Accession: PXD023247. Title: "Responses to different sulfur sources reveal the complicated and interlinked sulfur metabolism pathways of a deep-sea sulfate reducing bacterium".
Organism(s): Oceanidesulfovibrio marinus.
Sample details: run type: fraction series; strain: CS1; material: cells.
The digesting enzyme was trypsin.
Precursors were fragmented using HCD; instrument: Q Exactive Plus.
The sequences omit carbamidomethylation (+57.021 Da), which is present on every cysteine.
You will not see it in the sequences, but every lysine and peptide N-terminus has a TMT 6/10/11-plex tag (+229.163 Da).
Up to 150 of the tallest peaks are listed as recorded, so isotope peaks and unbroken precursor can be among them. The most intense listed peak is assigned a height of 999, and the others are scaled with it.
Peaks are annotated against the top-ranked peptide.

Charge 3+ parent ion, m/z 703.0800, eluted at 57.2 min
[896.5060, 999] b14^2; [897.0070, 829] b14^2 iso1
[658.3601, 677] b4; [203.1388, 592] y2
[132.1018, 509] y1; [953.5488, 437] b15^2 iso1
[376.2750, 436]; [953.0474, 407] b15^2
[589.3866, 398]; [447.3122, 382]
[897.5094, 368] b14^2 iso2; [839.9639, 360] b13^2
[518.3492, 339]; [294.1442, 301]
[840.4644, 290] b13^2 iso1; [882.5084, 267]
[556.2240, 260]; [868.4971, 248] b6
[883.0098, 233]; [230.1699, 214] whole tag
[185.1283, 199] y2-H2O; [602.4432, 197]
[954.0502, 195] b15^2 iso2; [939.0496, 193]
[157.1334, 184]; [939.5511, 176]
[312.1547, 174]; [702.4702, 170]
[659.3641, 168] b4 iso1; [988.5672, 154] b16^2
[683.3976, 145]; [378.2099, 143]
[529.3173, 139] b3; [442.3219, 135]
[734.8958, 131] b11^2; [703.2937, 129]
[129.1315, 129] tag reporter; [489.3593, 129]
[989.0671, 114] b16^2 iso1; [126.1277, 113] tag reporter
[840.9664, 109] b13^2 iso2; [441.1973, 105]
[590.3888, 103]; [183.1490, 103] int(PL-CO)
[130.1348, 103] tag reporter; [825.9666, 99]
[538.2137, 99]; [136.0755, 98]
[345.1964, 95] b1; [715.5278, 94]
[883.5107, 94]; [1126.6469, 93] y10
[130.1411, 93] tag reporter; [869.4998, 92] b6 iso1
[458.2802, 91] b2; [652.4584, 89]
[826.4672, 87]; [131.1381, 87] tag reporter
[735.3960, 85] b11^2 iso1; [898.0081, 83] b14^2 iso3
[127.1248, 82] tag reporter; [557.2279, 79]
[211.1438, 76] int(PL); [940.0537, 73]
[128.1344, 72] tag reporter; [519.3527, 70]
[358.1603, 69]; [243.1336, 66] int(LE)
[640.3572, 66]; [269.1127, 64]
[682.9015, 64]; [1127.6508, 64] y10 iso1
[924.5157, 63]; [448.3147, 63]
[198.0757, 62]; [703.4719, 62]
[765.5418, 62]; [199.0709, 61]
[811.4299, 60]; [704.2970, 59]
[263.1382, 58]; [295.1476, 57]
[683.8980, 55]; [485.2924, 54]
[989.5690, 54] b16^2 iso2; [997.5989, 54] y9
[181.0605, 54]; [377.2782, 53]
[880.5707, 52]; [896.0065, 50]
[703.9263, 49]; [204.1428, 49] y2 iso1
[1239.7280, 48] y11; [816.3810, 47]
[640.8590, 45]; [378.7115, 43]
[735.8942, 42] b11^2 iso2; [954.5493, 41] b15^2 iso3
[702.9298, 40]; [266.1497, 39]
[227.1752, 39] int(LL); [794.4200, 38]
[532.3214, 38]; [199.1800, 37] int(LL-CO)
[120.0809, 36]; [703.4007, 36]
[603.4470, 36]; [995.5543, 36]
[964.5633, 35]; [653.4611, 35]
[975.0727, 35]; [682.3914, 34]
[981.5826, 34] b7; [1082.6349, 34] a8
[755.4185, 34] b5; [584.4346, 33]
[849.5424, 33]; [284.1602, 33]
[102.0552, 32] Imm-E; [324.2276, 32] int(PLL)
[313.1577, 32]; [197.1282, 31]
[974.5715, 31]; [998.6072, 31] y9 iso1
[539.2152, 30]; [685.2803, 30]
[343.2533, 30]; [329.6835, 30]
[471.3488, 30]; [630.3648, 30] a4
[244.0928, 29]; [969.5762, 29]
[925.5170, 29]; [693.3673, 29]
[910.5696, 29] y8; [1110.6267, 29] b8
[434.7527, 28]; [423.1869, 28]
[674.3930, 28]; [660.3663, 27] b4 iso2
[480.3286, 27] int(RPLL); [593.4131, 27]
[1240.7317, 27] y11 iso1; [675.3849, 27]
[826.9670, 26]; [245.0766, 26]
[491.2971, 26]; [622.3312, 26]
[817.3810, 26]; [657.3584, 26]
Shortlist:
* DLAEPLLESDRPLLLAL | 99%
Modified residues: only the fixed ones | Elemental formula: C93[13C]4H164N21[15N]O29 | Matched intensity: 54% | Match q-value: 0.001 | From protein: GTPase Era (era, A0A6P1ZP37) | Termini: one end was not made by the enzyme